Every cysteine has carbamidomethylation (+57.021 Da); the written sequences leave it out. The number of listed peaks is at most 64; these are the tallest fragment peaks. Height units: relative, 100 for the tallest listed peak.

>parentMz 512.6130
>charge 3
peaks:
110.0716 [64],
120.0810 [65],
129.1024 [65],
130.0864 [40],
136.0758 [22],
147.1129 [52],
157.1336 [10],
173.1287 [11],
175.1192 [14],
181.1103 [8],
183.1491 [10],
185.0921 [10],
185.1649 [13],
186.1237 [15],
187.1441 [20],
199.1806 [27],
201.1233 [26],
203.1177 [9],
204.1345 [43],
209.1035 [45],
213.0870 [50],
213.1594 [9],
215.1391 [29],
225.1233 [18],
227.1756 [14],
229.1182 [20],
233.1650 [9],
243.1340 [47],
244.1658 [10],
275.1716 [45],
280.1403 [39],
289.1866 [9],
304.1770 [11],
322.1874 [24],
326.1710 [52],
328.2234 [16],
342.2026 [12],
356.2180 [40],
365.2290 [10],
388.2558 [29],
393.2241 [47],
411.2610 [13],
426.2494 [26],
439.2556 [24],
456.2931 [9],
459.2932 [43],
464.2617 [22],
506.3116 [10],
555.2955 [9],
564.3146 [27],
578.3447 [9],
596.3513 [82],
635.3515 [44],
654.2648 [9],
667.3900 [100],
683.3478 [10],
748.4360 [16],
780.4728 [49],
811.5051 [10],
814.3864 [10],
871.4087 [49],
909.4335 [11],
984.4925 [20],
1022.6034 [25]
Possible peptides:
1) LPDILIGMQEHAAK 0.99
Modifications: none | Chemical formula: C68H114N18O20S | Calculated mass: 1534.8177 Da | Precursor mass error: -0.4 ppm | Backbone bonds with an ion: 9 of 13 | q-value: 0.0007 | From protein: Integrator complex subunit 1 isoform X1 (LOC118275732, A0A9R0EVC6) | Position in protein: 1944-1957 | Order not fixed by the main ion series: L1-D3, Q9-E10
Identified fragments: y1 at 147.1129, y3 at 289.1866, y4 at 426.2494, y6 at 683.3478, y7 at 814.3864, y8 at 871.4087, y9 at 984.4925, b3 at 326.1710, b4 at 439.2556, y1-H2O at 129.1024, y1-NH3 at 130.0864, y2-NH3 at 201.1233, a2 at 183.1491, a4 at 411.2610, internal HAA at 280.1403, internal DIL at 342.2026, imm(H) at 110.0716

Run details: Organisms in this study: Spodoptera frugiperda and Trichoplusia ni. The sample: strain: Sf21; material: cells; extract: tryptic peptides, high pH reversed-phase prefractionated; method: MaxQuant Andromeda peak list, HCD FTMS. Peptides were produced with trypsin as the protease. The software merged each recognised isotope cluster into one peak at charge 1.